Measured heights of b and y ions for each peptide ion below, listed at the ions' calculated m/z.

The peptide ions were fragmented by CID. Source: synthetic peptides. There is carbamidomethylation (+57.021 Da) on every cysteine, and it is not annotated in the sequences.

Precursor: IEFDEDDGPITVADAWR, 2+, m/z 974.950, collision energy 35
361.198 13 y2
390.202 2 b3
432.235 29 y3
466.253 1 y8^2+
505.229 6 b4
543.291 1 y10^2+
547.262 33 y4
618.299 99 y5
634.272 5 b5
717.368 58 y6
722.839 1 y13^2+
749.299 13 b6
780.352 1 y14^2+
818.416 100 y7
853.886 69 y15^2+
864.326 38 b7
918.408 5 y16^2+
921.347 15 b8
931.500 5 y8
1018.400 4 b9
1028.552 41 y9
1085.574 67 y10
1131.484 41 b10
1200.601 32 y11
1232.532 20 b11
1315.628 30 y12
1331.600 28 b12
1402.637 14 b13
1444.670 11 y13
1517.664 10 b14
1559.697 10 y14
1588.701 9 b15
1706.766 4 y15
1774.781 14 b16

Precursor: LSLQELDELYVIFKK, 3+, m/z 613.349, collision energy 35
201.123 4 b2
268.184 1 y4^2+
275.208 1 y2
314.207 1 b3
317.718 1 y5^2+
399.250 1 y6^2+
422.276 1 y3
442.266 1 b4
455.792 1 y7^2+
520.313 1 y8^2+
535.360 2 y4
571.309 1 b5
577.826 3 y9^2+
634.368 10 y10^2+
634.429 10 y5
684.393 1 b6
698.890 24 y11^2+
762.919 38 y12^2+
797.492 2 y6
799.420 1 b7
819.461 100 y13^2+
846.466 1 b14^2+
862.977 59 y14^2+
910.576 1 y7
928.462 1 b8
1039.619 1 y8
1041.546 1 b9
1154.646 1 y9
1204.610 1 b10
1267.730 1 y10
1303.678 1 b11
1396.772 1 y11
1416.762 1 b12
1563.830 1 b13

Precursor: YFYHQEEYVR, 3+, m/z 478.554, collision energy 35
137.597 1 y2^2+
175.119 1 y1
219.129 1 y3^2+
274.187 1 y2
306.134 1 b4^2+
311.139 10 b2
348.172 1 y5^2+
370.164 1 b5^2+
412.201 2 y6^2+
434.685 2 b6^2+
437.251 4 y3
474.202 1 b3
499.206 2 b7^2+
562.262 100 y8^2+
566.293 3 y4
580.738 1 b8^2+
611.261 1 b4
635.796 25 y9^2+
695.336 2 y5
739.320 1 b5
823.394 3 y6
868.362 1 b6
960.453 1 y7
997.405 1 b7
1160.468 1 b8

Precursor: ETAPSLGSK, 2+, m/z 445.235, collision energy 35
147.113 2 y1
231.098 2 b2
234.145 4 y2
291.166 36 y3
294.671 100 y6^2+
302.135 2 b3
330.190 20 y7^2+
399.187 1 b4
404.250 8 y4
491.282 19 y5
588.335 83 y6
599.304 1 b6
656.325 1 b7
659.372 11 y7
743.357 1 b8
760.420 1 y8

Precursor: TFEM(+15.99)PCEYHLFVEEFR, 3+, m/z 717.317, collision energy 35
226.119 1 y3^2+
249.123 7 b2
322.187 3 y2
340.174 4 y5^2+
378.166 7 b3
451.230 4 y3
470.250 2 y7^2+
525.201 17 b4
538.780 5 y8^2+
580.273 4 y4
606.228 7 b9^2+
620.311 6 y9^2+
622.254 4 b5
679.341 6 y5
684.833 7 y10^2+
736.305 3 b11^2+
764.848 4 y11^2+
782.285 1 b6
785.839 4 b12^2+
813.375 100 y12^2+
826.409 11 y6
850.360 2 b13^2+
886.892 41 y13^2+
911.327 4 b7
914.881 2 b14^2+
939.493 8 y7
951.413 81 y14^2+
988.416 3 b15^2+
1024.948 2 y15^2+
1074.391 1 b8
1076.552 5 y8
1211.450 1 b9
1239.616 1 y9
1368.658 1 y10
1528.689 1 y11

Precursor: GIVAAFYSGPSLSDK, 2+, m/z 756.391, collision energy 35
262.140 4 y2
270.181 5 b3
341.218 7 b4
349.172 20 y3
352.185 1 y7^2+
412.255 17 b5
462.256 5 y4
477.232 1 y9^2+
549.288 1 y5
550.767 1 y10^2+
559.324 27 b6
621.804 4 y12^2+
646.341 42 y6
671.338 13 y13^2+
703.362 100 y7
722.387 40 b7
790.394 61 y8
809.419 57 b8
866.441 22 b9
953.457 62 y9
963.493 1 b10
1050.526 6 b11
1100.526 51 y10
1163.609 17 b12
1171.563 21 y11
1242.600 11 y12
1250.642 6 b13
1341.668 2 y13
1365.668 3 b14

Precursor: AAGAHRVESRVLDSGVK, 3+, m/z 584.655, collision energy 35
200.103 1 b3
246.181 1 y2
253.134 1 y5^2+
271.140 1 b4
282.654 1 b6^2+
303.203 1 y3
332.188 1 b7^2+
359.211 1 y7^2+
390.235 36 y4
396.709 1 b8^2+
408.199 1 b5
437.261 1 y8^2+
440.225 1 b9^2+
480.777 24 y9^2+
505.262 1 y5
518.276 3 b10^2+
545.299 1 y10^2+
564.300 3 b6
567.810 5 b11^2+
594.833 1 y11^2+
618.346 1 y6
624.352 1 b12^2+
663.369 1 b7
681.865 100 b13^2+
717.414 2 y7
725.381 1 b14^2+
741.413 2 y13^2+
753.892 21 b15^2+
792.411 20 b8
803.426 39 b16^2+
805.442 3 y15^2+
873.515 1 y8
879.443 1 b9
960.547 1 y9
1188.658 1 y11
1247.697 1 b12
1362.724 1 b13

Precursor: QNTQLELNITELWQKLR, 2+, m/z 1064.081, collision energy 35
344.156 5 b3
416.298 13 y3
472.215 4 b4
537.309 1 y8^2+
544.357 31 y4
585.299 3 b5
707.414 12 y11^2+
714.342 5 b6
730.436 57 y5
771.936 15 y12^2+
827.426 8 b7
828.478 12 y13^2+
843.520 65 y6
892.507 12 y14^2+
920.484 16 b15^2+
941.469 4 b8
943.031 62 y15^2+
972.562 39 y7
1073.610 87 y8
1155.600 3 b10
1186.694 48 y9
1284.643 18 b11
1300.737 100 y10
1397.727 12 b12
1413.821 81 y11
1542.864 54 y12
1583.806 6 b13
1655.948 24 y13
1711.865 3 b14
1784.006 6 y14
1839.960 3 b15
1885.054 4 y15
1953.044 5 b16

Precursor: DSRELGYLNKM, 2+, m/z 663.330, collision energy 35
203.066 1 b2
278.153 6 y2
301.151 1 b5^2+
359.167 2 b3
363.186 1 y6^2+
392.196 5 y3
411.193 1 b7^2+
467.735 1 b8^2+
484.250 1 y8^2+
488.210 8 b4
505.280 5 y4
524.757 1 b9^2+
562.300 2 y9^2+
588.804 7 b10^2+
601.294 13 b5
605.816 100 y10^2+
658.315 1 b6
668.344 1 y5
725.365 6 y6
821.379 38 b7
838.449 4 y7
934.463 49 b8
967.492 2 y8
1048.506 38 b9
1123.593 1 y9
1176.601 5 b10

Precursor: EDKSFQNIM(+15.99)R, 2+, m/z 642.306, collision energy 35
245.077 1 b2
304.140 1 b5^2+
322.154 12 y2
339.174 1 y5^2+
373.172 6 b3
412.708 1 y6^2+
425.190 1 b7^2+
435.238 9 y3
460.204 10 b4
520.271 83 y8^2+
549.281 29 y4
555.250 1 b9^2+
577.785 68 y9^2+
607.272 9 b5
677.340 33 y5
735.331 4 b6
824.408 44 y6
849.374 3 b7
911.440 100 y7
962.458 5 b8
1039.535 2 y8
1109.493 6 b9
1154.562 1 y9